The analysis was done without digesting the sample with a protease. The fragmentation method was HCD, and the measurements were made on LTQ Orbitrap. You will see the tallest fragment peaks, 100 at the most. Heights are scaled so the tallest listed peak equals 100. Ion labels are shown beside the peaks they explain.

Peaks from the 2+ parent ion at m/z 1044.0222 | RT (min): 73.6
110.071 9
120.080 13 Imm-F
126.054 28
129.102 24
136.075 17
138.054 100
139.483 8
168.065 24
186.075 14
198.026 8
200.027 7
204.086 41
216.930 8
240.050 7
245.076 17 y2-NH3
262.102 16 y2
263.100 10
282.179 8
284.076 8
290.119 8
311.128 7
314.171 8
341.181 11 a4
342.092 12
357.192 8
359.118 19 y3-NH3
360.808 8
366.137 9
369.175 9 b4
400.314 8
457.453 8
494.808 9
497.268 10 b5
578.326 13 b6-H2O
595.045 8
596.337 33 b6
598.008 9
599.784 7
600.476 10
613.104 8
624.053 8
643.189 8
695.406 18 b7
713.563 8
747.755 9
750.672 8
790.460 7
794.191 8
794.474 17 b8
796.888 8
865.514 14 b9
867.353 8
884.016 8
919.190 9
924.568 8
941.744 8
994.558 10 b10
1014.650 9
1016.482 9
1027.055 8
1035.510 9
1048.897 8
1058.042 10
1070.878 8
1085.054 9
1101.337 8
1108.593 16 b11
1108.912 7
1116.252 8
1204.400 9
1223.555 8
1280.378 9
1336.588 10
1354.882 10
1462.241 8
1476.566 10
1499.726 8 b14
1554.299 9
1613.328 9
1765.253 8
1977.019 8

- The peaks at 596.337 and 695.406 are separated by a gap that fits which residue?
  The residue mass of valine (V) is 99.068, which matches the gap of 99.069.

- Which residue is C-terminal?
  Glutamate [E].

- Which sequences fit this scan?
  DGPVKVVVAENFDEIVNNE
Certainty: 99%
Other candidates: nothing close

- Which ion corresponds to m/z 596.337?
  Ion: b6. m/z: 596.337. Corresponds to the first 6 residues (DGPVKV), charge 1+.

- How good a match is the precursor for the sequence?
  We calculate m/z 1044.0182, so the error is +3.8 ppm.

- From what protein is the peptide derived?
  Protein disulfide-isomerase A3 (PDIA3, P30101), residues 375 to 393.

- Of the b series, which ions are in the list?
  b4, b5, b6, b7, b8, b9, b10, b11 and b14.